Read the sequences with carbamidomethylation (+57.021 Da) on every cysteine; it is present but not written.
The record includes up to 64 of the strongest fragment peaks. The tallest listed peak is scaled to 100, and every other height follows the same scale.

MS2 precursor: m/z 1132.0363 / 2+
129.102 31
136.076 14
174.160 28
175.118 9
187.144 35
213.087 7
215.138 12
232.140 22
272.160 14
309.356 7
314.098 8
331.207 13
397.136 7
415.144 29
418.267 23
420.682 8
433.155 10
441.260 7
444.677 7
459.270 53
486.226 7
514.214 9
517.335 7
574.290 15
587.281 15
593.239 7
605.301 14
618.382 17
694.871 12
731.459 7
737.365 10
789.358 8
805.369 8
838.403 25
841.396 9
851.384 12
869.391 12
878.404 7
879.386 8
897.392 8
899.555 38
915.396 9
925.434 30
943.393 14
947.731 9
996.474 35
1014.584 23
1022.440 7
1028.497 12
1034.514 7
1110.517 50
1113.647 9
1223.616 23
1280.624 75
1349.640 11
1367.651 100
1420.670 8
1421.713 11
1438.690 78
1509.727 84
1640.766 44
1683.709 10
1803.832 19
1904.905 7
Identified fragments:
* 175.118 = y(1) +R
* 232.140 = y(2) +G
* 331.207 = y(3) +V
* 459.270 = y(4) +Q
* 574.290 = y(5) +D
* 838.403 = y(7) +TY
* 925.434 = y(8) +S
* 996.474 = y(9) +A
* 1110.517 = y(10) +N
* 1280.624 = y(12) +GL
* 1367.651 = y(13) +S
* 1438.690 = y(14) +A
* 1509.727 = y(15) +A
* 1640.766 = y(16) +M
* 1803.832 = y(17) +Y
* 215.138 = b(2) +TI
* 272.160 = b(3) +G
* 441.260 = y(4)-H2O
* 1349.640 = y(13)-H2O
* 1420.670 = y(14)-H2O
* 878.404 = b(9)-H2O
* 187.144 = a(2)
* 136.076 = Y immonium
Top candidate: TIGSTYMAASGLNASTYDQVGR (0.99)
Cleavages seen: 17 of 21 | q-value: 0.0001

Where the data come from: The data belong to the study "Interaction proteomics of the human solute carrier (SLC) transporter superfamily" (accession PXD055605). Origin (species): Homo sapiens. Recorded for this sample: strain: HEK 293 Jump In T-REx; material: cells; genotype: overexpression of strep-HA-tagged SLC15A3; treatment: doxycycline induction; dose: 1 µg/mL doxycycline; time: 24 h induction; medium: high-glucose DMEM with 10% FBS; extract: StrepTactin affinity purification. The digest was prepared with trypsin. Fragmentation by HCD; spectra measured on Q Exactive.